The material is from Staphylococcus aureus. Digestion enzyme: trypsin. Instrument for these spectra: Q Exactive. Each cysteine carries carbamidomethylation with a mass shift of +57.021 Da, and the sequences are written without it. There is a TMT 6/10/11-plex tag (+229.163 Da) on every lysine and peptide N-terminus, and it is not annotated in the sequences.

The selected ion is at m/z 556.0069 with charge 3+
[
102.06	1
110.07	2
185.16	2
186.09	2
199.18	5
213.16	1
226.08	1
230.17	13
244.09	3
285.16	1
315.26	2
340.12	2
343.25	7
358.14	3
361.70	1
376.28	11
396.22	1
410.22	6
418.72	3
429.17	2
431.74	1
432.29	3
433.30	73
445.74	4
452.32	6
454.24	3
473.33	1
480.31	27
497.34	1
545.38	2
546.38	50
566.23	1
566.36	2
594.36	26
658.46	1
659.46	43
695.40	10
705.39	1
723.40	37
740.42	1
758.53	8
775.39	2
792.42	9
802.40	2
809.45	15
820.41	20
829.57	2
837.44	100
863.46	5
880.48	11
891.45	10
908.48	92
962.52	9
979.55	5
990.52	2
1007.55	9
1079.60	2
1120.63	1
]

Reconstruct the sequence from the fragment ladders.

The neutral mass calculated from the precursor m/z 556.0069 and charge 3+ is 1664.999 Da.

y series, read from the C-terminus, beginning at water plus a proton (19.018):
y1 376.28: +357.26 = K(+229.16)
y2 433.30: +57.02 = G
y3 546.38: +113.08 = L/I
y4 659.46: +113.08 = L/I
y5 758.53: +99.07 = V
y6 829.57: +71.04 = A
What is left from the last y ion to MH+: 836.44 = an unread stretch

b series, N-terminal residue first, counted from a proton (1.007):
b1 343.25: +342.24 = L/I with the terminal +229.16
b2 480.31: +137.06 = H
b3 594.36: +114.05 = N
b4 723.40: +129.04 = E
b5 837.44: +114.04 = N
b6 908.48: +71.04 = A
b7 1007.55: +99.07 = V
b8 1120.63: +113.08 = L/I
Delta mass, final b ion to full peptide (MH+ minus water): 527.37 = an unread stretch

With a calculated mass of 1664.998 Da, LHNENAVLIGK is the matched peptide. The masses do not tell L from I, so that choice is not read from the ladders.

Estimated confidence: confident, 99%
Annotation:
Imm-E 102.06
Imm-H 110.07
int. VL-CO 185.16
int. NA 186.09
int. VL 213.16
int. NE-H2O 226.08
cleaved tag 230.17
int. NE 244.09
int. NAV 285.16
a(1) 315.26
int. NEN-H2O 340.12
b(1) 343.25
int. NEN 358.14
y(1) 376.28
b(5)-H2O^2 410.22
int. NENA 429.17
y(2) 433.30
b(6)-H2O^2 445.74
a(2) 452.32
b(2) 480.31
y(3) 546.38
a(3) 566.36
b(3) 594.36
y(4) 659.46
a(4) 695.40
b(4)-H2O 705.39
b(4) 723.40
y(5) 758.53
a(5) 809.45
b(5)-NH3 820.41
y(6) 829.57
b(5) 837.44
a(6) 880.48
b(6)-NH3 891.45
b(6) 908.48
a(7) 979.55
b(7)-NH3 990.52
b(7) 1007.55
b(8) 1120.63